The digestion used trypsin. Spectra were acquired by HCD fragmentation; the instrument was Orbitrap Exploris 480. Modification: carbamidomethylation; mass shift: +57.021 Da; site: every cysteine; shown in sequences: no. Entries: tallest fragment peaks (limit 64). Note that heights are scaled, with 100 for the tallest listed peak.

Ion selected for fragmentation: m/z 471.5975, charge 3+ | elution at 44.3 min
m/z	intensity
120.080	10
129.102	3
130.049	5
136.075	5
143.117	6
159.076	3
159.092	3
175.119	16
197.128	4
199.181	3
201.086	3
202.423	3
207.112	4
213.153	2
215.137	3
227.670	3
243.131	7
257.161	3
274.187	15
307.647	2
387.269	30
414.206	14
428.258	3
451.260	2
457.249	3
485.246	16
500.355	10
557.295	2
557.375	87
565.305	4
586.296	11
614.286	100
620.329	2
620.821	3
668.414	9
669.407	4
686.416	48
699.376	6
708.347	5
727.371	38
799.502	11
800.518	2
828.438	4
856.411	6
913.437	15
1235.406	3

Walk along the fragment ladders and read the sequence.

Precursor record: m/z 471.5975 | charge 3+ | neutral mass 1411.771 Da.

y ions, from the C-terminus, starting at water plus a proton (19.018):
y1 175.119: +156.101 = R
y2 274.187: +99.068 = V
y3 387.269: +113.082 = L/I
y4 500.355: +113.086 = L/I
y5 557.375: +57.020 = G
y6 686.416: +129.041 = E
y7 799.502: +113.086 = L/I
Beyond the last y ion, up to the whole peptide (MH+): 613.28 = residues left unassigned

The b ions, taken from the N-terminus, build up from a proton (1.007):
b ion 414.206: +413.199 = residues left unassigned
b ion 485.246: +71.040 = A
b ion 614.286: +129.040 = E
b ion 727.371: +113.085 = L/I
b ion 856.411: +129.040 = E
b ion 913.437: +57.026 = G

These steps get as far as {413.199}AELEGLLVR, leaving the gaps open. Mass does not tell L from I, so L stands for either.

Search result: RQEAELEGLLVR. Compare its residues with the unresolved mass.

RQE weighs 413.202, for the gap of 413.199.
Whole peptide: calculated 1411.778 Da, measured 1411.771.

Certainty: confident
Annotation: {"y1": 175.119, "int(EA)": 201.086, "b4++": 243.131, "y2-NH3": 257.161, "y2": 274.187, "b5++": 307.647, "y3": 387.269, "b3": 414.206, "a4": 457.249, "b4": 485.246, "y4": 500.355, "y5": 557.375, "a5": 586.296, "b5": 614.286, "y11-NH3++": 620.329, "y6-H2O": 668.414, "y6": 686.416, "a6": 699.376, "b6": 727.371, "y7": 799.502, "b7": 856.411, "b8": 913.437}